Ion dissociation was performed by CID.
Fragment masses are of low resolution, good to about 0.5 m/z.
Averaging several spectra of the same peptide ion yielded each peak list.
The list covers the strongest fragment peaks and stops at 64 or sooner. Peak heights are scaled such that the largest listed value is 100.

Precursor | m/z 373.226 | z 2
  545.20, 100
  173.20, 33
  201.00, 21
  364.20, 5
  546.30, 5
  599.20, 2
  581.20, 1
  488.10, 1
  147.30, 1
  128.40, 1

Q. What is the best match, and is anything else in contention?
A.
1. SLGELVK (confidence 0.95)

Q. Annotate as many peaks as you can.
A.
mz,ion
173.20,a2
201.00,b2
364.20,precursor-H2O²⁺
545.20,y5
546.30,y5 M+1
581.20,b6-H2O
599.20,b6

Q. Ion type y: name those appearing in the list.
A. y5.

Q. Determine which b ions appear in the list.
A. b2 and b6.